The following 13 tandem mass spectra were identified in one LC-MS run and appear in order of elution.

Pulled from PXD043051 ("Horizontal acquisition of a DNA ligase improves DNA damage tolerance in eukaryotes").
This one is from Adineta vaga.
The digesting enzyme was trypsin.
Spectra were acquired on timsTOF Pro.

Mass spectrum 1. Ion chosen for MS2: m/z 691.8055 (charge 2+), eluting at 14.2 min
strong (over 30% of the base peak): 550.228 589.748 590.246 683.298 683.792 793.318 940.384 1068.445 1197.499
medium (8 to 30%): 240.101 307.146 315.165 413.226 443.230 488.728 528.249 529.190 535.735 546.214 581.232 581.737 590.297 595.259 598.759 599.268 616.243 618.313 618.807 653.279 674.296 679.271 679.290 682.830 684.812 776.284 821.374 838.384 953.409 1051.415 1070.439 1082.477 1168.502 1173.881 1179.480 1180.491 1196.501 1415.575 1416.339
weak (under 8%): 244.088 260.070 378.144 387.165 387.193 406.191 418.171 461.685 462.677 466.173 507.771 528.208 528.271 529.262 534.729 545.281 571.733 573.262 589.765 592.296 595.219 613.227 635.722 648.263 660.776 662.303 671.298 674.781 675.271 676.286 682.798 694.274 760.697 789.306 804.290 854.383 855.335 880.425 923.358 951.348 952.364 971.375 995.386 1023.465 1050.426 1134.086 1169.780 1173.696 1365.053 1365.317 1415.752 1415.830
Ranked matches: {"SVQQFNENEC[Carbamidomethyl]K": 0.99}
Calculated mass: 1381.5932 Da; Bond coverage: 7 of 10
Ions assigned:
307.146  y2
315.165  b3
418.171  y3-H2O
443.230  b4
461.685  y7-H2O(2+)
534.729  y8(2+)
550.228  y4
573.262  b5-NH3
589.748  y9-H2O(2+)
590.246  y9-NH3(2+)
590.297  b5
598.759  y9(2+)
679.271  y5
682.798  p-H2O(2+)
683.298  p-NH3(2+)
776.284  y6-NH3
793.318  y6
923.358  y7-NH3
940.384  y7
1050.426  y8-H2O
1051.415  y8-NH3
1068.445  y8
1179.480  y9-NH3
1180.491  y9-NH3 iso1
1196.501  y9
1197.499  y9 iso1

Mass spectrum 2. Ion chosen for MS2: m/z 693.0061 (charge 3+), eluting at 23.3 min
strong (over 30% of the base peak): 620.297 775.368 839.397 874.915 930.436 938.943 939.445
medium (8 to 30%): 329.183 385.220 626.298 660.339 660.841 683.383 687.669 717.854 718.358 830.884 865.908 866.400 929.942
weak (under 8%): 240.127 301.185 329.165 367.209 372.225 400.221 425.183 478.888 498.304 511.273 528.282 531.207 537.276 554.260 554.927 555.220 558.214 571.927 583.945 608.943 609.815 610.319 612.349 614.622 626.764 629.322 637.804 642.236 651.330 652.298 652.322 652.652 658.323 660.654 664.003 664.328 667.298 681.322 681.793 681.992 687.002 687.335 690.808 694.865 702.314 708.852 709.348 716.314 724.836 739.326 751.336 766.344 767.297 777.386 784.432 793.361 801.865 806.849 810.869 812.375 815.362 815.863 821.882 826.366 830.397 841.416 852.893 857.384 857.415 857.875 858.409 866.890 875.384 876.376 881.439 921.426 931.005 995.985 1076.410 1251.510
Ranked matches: {"SLQAQDDTYRDTANIHTK": 0.99}
Calculated mass: 2075.9872 Da; Bond coverage: 12 of 17
Ions assigned:
301.185  a3
329.183  b3
367.209  y3-H2O
372.225  a4
385.220  y3
400.221  b4
498.304  y4
528.282  b5
609.815  y10(2+)
610.319  y10(2+) iso1
612.349  y5
626.298  y16(3+)
651.330  y11-H2O(2+)
660.339  y11(2+)
660.841  y11(2+) iso1
683.383  y6
687.002  p-H2O(3+)
687.335  p-NH3(3+)
687.669  p-NH3(3+) iso1
708.852  y12-H2O(2+)
709.348  y12-H2O(2+) iso1
717.854  y12(2+)
718.358  y12(2+) iso1
775.368  y13(2+)
784.432  y7
830.397  y14-H2O(2+)
830.884  y14-NH3(2+)
839.397  y14(2+)
865.908  y15-H2O(2+)
866.400  y15-NH3(2+)
874.915  y15(2+)
929.942  y16-H2O(2+)
930.436  y16-NH3(2+)
938.943  y16(2+)
939.445  y16(2+) iso1

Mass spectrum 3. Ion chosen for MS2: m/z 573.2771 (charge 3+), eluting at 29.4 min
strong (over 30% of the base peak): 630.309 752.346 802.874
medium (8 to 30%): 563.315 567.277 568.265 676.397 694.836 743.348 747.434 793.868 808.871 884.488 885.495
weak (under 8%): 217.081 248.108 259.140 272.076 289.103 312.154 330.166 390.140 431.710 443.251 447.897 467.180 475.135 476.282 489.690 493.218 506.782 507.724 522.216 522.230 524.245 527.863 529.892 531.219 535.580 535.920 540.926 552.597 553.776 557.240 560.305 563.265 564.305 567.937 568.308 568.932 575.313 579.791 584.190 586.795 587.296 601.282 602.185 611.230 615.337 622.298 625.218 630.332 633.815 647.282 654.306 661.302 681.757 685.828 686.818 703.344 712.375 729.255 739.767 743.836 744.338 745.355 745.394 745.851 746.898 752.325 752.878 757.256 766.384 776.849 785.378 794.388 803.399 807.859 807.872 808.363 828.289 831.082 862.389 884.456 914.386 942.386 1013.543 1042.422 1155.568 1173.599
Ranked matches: {"LTDESC[Carbamidomethyl]QHAISSITR": 0.99}
Calculated mass: 1716.8101 Da; Bond coverage: 11 of 14
Ions assigned:
217.081  int(TD)
259.140  y2-NH3
312.154  b3-H2O
330.166  b3
476.282  y4
506.782  y9(2+)
535.580  y14(3+)
563.315  y5
567.277  p-H2O(3+)
586.795  y10(2+)
587.296  y10(2+) iso1
630.309  y11(2+)
676.397  y6
685.828  y12-H2O(2+)
694.836  y12(2+)
743.348  y13-H2O(2+)
743.836  y13-NH3(2+)
744.338  y13-NH3(2+) iso1
747.434  y7
752.346  y13(2+)
793.868  y14-H2O(2+)
802.874  y14(2+)
884.488  y8
1042.422  b9
1155.568  y10-NH3

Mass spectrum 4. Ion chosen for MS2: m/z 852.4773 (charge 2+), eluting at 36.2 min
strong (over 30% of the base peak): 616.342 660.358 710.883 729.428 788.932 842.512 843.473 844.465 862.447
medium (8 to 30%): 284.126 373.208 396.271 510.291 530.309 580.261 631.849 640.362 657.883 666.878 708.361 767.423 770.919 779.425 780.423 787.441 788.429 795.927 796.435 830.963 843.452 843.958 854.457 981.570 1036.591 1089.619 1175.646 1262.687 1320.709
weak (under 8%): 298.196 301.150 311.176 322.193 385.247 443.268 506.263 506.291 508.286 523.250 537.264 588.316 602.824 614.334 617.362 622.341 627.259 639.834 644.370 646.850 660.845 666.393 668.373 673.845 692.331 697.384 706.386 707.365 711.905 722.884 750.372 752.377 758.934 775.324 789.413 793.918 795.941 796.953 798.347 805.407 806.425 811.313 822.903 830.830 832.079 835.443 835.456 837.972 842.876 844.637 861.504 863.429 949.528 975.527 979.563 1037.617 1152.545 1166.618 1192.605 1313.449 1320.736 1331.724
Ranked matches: {"LGITGPEGHLLSRPEK": 0.99}
Calculated mass: 1702.9366 Da; Bond coverage: 13 of 15
Ions assigned:
284.126  int(GPE)
373.208  y3
385.247  b4
510.291  y9-NH3(2+)
616.342  y5
631.849  y11(2+)
660.358  y12(2+)
706.386  b14-NH3(2+)
707.365  b8-H2O
710.883  y13(2+)
729.428  y6
767.423  y14(2+)
770.919  b15-NH3(2+)
779.425  b15(2+)
795.927  y15(2+)
842.512  y7
843.473  p-H2O(2+)
843.958  p-NH3(2+)
862.447  b9
975.527  b10
979.563  y8
1036.591  y9
1175.646  b12
1262.687  y11

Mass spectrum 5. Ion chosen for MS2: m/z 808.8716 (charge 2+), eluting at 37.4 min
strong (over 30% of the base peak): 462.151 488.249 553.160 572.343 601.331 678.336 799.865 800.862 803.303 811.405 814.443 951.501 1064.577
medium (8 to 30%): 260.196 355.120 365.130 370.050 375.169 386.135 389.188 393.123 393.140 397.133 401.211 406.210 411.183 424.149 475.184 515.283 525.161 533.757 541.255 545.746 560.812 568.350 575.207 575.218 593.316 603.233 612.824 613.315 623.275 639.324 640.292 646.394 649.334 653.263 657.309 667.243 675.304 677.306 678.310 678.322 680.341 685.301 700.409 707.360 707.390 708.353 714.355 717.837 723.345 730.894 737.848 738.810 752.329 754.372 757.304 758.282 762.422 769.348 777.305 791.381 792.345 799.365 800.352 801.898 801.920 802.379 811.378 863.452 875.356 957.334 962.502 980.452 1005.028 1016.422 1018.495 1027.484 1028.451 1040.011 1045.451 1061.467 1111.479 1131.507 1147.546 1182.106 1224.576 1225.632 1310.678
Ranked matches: {"C[Carbamidomethyl]TMC[Carbamidomethyl]IHNVLSPER": 0.99}
Calculated mass: 1615.7269 Da; Bond coverage: 9 of 12
Ions assigned:
365.130  a3
393.123  b3
401.211  y3
411.183  int(C[Carbamidomethyl]IH)
488.249  y4
525.161  a4
553.160  b4
601.331  y5
678.336  y11(2+)
700.409  y6
799.865  p-H2O(2+)
800.352  p-NH3(2+)
803.303  b6
814.443  y7
951.501  y8
1016.422  b8
1064.577  y9
1111.479  b9-H2O

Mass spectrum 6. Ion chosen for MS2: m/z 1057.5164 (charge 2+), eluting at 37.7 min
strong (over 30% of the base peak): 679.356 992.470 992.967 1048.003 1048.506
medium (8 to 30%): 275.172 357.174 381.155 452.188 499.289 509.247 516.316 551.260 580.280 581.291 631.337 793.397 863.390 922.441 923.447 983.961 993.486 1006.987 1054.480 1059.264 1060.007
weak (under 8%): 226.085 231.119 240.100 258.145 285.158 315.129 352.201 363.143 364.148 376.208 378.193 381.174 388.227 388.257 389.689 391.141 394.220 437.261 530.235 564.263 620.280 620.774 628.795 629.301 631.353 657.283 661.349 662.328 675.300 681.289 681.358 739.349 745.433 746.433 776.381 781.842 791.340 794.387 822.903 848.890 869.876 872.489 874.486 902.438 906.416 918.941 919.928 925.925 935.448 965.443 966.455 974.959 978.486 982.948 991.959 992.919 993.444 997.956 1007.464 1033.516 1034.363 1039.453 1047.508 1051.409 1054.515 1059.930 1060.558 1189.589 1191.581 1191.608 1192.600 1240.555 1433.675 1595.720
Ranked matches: {"KHQDAVTEM[Oxidation]GEQIDQLQK": 0.99}
Calculated mass: 2113.0110 Da; Bond coverage: 9 of 17
Ions assigned:
258.145  y2-NH3
275.172  y2
315.129  int(QDA)
376.208  b3-H2O
381.155  int(HQD)
388.257  y3
394.220  b3
452.188  int(HQDA)
499.289  y4-NH3
509.247  b4
516.316  y4
580.280  b5
631.337  y5
661.349  b6-H2O
662.328  b6-NH3
679.356  b6
791.340  b14-NH3(2+)
794.387  y14-H2O(2+)
872.489  y7
1039.453  b9-NH3
1048.506  p-H2O(2+)

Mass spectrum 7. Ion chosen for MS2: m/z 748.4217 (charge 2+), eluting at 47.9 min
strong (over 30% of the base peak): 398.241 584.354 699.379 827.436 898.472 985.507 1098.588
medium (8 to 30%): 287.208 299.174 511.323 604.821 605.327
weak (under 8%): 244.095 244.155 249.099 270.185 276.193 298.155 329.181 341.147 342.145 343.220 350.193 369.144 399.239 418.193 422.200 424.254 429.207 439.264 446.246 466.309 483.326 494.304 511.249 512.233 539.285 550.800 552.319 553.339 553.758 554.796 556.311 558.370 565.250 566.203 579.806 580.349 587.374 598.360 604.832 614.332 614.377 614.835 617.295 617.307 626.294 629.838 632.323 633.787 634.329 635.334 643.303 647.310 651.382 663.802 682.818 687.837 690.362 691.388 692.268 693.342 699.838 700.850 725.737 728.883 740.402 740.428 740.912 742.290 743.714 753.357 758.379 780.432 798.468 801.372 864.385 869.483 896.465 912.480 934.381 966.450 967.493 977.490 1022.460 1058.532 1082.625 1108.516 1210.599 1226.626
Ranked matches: {"VGIQISAQDPQIAR": 0.99}
Calculated mass: 1494.8154 Da; Bond coverage: 7 of 13
Ions assigned:
244.095  int(QD)
270.185  b3
299.174  int(GIQ)
329.181  int(QIS)
341.147  int(QDP)
398.241  b4
483.326  a5
494.304  b5-NH3
511.323  b5
580.349  b6-H2O
584.354  y5
598.360  b6
604.821  y11-H2O(2+)
605.327  y11-NH3(2+)
651.382  b7-H2O
690.362  y13-NH3(2+)
699.379  y6
780.432  b8-NH3
827.436  y7
898.472  y8
912.480  b9
967.493  y9-H2O
985.507  y9
1098.588  y10
1226.626  y11

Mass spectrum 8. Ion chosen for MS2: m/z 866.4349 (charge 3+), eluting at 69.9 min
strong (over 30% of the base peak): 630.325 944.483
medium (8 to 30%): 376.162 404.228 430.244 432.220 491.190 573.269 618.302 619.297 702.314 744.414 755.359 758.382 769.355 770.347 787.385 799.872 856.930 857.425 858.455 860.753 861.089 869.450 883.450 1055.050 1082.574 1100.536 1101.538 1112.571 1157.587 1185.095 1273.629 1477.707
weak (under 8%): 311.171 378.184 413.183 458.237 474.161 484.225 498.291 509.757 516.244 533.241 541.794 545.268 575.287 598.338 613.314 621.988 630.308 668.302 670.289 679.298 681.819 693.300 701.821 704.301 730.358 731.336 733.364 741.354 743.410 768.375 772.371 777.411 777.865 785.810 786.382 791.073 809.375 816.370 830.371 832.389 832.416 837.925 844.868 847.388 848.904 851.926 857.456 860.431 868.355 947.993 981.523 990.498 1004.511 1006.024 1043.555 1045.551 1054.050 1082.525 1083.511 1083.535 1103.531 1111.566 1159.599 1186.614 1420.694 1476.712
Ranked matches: {"KNFDVNKPDDTQLTLLHWAADR": 0.90}
Calculated mass: 2596.3034 Da; Bond coverage: 6 of 21
Ions assigned:
378.184  y6(2+)
432.220  y4
541.794  y9(2+)
598.338  y10(2+)
618.302  y5
701.821  b12(2+)
755.359  y6
758.382  b13(2+)
856.930  b15-NH3(2+)
857.425  b15-NH3(2+) iso1
860.431  p-H2O(3+)
860.753  p-NH3(3+)
861.089  p-NH3(3+) iso1
981.523  y8
990.498  b17(2+)
1082.574  y9
1083.535  b18(2+)

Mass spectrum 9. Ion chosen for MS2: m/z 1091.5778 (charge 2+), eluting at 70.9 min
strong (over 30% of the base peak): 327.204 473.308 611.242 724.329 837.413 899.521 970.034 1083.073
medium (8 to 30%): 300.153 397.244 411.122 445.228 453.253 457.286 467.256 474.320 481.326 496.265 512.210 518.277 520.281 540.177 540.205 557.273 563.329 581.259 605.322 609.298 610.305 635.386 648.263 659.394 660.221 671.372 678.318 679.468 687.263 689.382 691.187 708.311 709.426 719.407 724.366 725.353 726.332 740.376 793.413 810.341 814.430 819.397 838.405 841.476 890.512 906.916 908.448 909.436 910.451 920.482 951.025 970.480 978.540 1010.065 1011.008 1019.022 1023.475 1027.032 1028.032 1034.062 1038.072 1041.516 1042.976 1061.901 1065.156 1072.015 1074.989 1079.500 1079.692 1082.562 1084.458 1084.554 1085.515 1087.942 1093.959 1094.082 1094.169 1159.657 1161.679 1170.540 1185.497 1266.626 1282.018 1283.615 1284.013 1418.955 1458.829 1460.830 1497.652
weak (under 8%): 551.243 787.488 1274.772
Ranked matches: {"DATEHAVLADFIPISEPTKK": 0.90}
Calculated mass: 2181.1317 Da; Bond coverage: 9 of 19; Protein match: Alpha-mannosidase (EDS130_LOCUS3203, A0A813QL36)
Ions assigned:
300.153  int(LAD)
327.204  int(PTK)
473.308  y4
671.372  y6-H2O
689.382  y6
724.329  b7
819.397  b8-H2O
837.413  b8
899.521  y8
908.448  b9
1023.475  b10
1034.062  y19(2+)
1082.562  p-H2O(2+)
1083.073  p-NH3(2+)
1159.657  y10
1170.540  b11
1283.615  b12
1458.829  y13

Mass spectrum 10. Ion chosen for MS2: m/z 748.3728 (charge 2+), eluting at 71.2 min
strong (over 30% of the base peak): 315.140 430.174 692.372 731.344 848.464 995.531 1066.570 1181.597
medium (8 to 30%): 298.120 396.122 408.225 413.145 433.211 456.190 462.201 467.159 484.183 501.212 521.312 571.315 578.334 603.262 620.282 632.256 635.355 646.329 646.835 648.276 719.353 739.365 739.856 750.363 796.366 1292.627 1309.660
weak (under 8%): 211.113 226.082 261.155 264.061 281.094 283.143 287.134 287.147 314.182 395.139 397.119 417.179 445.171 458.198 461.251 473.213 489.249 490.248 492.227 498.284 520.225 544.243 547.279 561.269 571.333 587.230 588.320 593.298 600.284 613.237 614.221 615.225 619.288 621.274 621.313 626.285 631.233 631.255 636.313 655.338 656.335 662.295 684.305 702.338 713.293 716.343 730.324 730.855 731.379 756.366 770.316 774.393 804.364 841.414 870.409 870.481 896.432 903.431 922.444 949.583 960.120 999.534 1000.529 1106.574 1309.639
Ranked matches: {"WQDAFVGGGGLFGGK": 0.99}
Calculated mass: 1494.7256 Da; Bond coverage: 12 of 14; Protein match: BRO1 domain-containing protein (XAT740_LOCUS44689, A0A815YN36)
Ions assigned:
261.155  y3
287.147  a2
298.120  b2-NH3
315.140  b2
408.225  y4
413.145  b3-NH3
430.174  b3
433.211  int(DAFV)
462.201  int(QDAF)
473.213  a4
484.183  b4-NH3
501.212  b4
521.312  y5
578.334  y6
620.282  a5
631.255  b5-NH3
635.355  y7
646.329  y14-H2O(2+)
646.835  y14-H2O(2+) iso1
648.276  b5
655.338  y14(2+)
692.372  y8
730.324  b6-NH3
739.365  p-H2O(2+)
739.856  p-NH3(2+)
804.364  b7
848.464  y10
995.531  y11
1066.570  y12
1181.597  y13
1292.627  b13
1309.660  y14

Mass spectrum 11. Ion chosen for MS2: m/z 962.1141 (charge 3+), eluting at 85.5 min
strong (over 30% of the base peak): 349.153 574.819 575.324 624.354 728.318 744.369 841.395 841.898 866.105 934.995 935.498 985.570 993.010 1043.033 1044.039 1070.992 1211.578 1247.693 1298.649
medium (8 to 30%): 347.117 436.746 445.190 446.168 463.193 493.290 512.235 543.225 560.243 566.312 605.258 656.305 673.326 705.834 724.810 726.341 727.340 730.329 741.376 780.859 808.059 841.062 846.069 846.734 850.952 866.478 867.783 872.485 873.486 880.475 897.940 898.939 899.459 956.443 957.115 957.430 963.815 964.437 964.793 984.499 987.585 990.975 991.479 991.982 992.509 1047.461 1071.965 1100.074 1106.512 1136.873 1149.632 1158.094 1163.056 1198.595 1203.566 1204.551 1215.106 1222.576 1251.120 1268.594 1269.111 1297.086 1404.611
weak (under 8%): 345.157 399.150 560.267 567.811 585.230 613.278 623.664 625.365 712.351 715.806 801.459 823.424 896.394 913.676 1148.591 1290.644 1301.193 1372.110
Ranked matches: {"SNFNPLAC[Carbamidomethyl]WVPSSATNSTGHVSFEFK": 0.90}
Calculated mass: 2883.3286 Da; Bond coverage: 7 of 25
Ions assigned:
345.157  int(LAC[Carbamidomethyl])
349.153  b3
445.190  b4-H2O
446.168  b4-NH3
463.193  b4
543.225  b5-NH3
560.243  b5
656.305  b6-NH3
673.326  b6
727.340  b7-NH3
744.369  b7
846.069  y23(3+)
897.940  y17(2+)
956.443  p-NH3(3+)
990.975  y18(2+)
991.479  y18(2+) iso1
991.982  y18(2+) iso2
1070.992  y19(2+)
1106.512  y20(2+)
1163.056  y21(2+)
1211.578  y22(2+)
1222.576  b23-H2O(2+)
1268.594  y23(2+)

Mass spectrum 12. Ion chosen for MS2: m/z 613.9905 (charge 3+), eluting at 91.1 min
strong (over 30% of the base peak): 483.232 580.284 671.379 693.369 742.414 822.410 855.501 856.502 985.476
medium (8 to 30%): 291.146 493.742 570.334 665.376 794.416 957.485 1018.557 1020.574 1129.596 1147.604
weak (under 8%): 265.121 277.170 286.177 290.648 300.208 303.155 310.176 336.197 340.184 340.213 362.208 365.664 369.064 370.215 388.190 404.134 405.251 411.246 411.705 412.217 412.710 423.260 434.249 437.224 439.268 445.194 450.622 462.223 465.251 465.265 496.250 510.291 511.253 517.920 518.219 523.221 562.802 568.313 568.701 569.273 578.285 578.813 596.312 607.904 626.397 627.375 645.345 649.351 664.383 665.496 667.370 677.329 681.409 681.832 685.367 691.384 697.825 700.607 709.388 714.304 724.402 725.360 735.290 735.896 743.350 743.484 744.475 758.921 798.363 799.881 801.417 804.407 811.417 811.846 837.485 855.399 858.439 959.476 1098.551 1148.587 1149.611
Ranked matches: {"RPNDPIEYLATFLYK": 0.99}
Calculated mass: 1838.9567 Da; Bond coverage: 10 of 14
Ions assigned:
286.177  int(LAT)
290.648  b5(2+)
310.176  y2
336.197  y5(2+)
340.213  a3
362.208  int(TFL)
405.251  y3-H2O
411.705  b7(2+)
423.260  y3
483.232  b4
570.334  y4
580.284  b5
665.376  a6
671.379  y5
693.369  b6
724.402  y6-H2O
742.414  y6
794.416  a7
804.407  b7-H2O
822.410  b7
837.485  y7-H2O
855.501  y7
856.502  y7 iso1
957.485  a8
985.476  b8
1018.557  y8
1098.551  b9
1129.596  y9-H2O
1147.604  y9

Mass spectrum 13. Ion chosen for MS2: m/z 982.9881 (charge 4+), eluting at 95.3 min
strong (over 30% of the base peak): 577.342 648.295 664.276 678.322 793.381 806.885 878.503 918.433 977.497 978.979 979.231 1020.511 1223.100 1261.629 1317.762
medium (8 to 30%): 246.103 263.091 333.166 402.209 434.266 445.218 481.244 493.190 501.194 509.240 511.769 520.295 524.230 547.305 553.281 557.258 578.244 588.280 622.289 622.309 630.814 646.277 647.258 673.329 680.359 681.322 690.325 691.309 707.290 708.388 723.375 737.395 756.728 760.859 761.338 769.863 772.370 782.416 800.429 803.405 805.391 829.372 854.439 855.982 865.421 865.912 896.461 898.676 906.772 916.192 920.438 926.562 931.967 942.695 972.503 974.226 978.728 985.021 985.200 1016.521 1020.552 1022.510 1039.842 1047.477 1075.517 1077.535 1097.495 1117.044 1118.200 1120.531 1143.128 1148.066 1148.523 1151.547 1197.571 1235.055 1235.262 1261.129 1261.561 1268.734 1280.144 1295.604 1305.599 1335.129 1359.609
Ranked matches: {"NLIHVMYENEQLTLTNHELVELFTEDLGSHFDK": 0.90}
Calculated mass: 3927.8989 Da; Bond coverage: 13 of 32
Ions assigned:
402.209  y7(2+)
493.190  int(FTED)
501.194  int(ENEQ)
577.342  b5
622.289  b10(2+)
648.295  y11(2+)
690.325  y6
708.388  b6
760.859  y13-NH3(2+)
793.381  b13(2+)
803.405  y7
854.439  b7-NH3
918.433  y8
978.728  p-NH3(4+)
978.979  p-NH3(4+) iso1
979.231  p-NH3(4+) iso2
1047.477  y9
1097.495  b9-NH3
1118.200  y28(3+)
1148.523  y10
1223.100  y21(2+)
1261.129  b21(2+)
1261.629  b32(3+)
1295.604  y11